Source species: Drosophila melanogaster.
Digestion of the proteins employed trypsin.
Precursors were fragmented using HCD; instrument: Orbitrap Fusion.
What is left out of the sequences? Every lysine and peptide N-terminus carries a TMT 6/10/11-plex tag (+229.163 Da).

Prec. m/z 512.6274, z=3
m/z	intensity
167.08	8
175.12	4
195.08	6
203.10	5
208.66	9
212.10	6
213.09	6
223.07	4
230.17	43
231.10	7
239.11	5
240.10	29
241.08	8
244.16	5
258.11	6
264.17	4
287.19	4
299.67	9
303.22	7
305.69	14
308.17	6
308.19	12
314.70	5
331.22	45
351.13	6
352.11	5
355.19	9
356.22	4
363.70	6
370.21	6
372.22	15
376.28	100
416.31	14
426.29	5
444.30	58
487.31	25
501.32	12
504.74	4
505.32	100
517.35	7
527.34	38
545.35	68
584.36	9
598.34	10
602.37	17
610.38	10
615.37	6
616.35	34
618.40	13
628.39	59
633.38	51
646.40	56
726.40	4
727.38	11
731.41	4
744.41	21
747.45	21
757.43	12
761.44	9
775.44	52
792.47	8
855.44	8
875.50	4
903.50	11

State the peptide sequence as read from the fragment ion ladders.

The uncharged mass of the precursor at m/z 512.6274 (3+) is 1534.860 Da.

The y series is read from the C-terminus and starts from water plus a proton (19.018):
y1 376.28: +357.26 = K(+229.16)
y2 505.32: +129.04 = E
y3 633.38: +128.06 = Q
y4 761.44: +128.06 = Q
What is left from the last y ion to MH+: 774.43 = a gap, left open

Take a proton (1.007) as the start and read the b series from the N-terminus:
b1 331.22: +330.21 = T with the terminal +229.16
b2 444.30: +113.08 = L/I
b3 545.35: +101.05 = T
b4 646.40: +101.05 = T
b5 775.44: +129.04 = E
b6 903.50: +128.06 = Q
Step from the final b ion to the whole peptide (MH+ - H2O): 614.36 = a gap, left open

Match = TITTEQQEK, mass (calc.) = 1534.861 Da. The masses do not tell L from I, so that choice is not read from the ladders.

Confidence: near certain
Fragment matches:
  376.28 y1+
  505.32 y2+
  633.38 y3+
  761.44 y4+
  331.22 b1+
  444.30 b2+
  545.35 b3+
  646.40 b4+
  775.44 b5+
  903.50 b6+
  487.31 y2-H2O+
  244.16 y2-H2O++
  615.37 y3-H2O+
  616.35 y3-NH3+
  308.19 y3-H2O++
  744.41 y4-NH3+
  372.22 y4-H2O++
  426.29 b2-H2O+
  527.34 b3-H2O+
  628.39 b4-H2O+
  757.43 b5-H2O+
  303.22 a1+
  416.31 a2+
  517.35 a3+
  618.40 a4+
  747.45 a5+
  875.50 a6+
  203.10 TT internal
  213.09 TE-H2O internal
  231.10 TE internal
  240.10 EQ-H2O internal
  258.11 EQ internal
  230.17 whole tag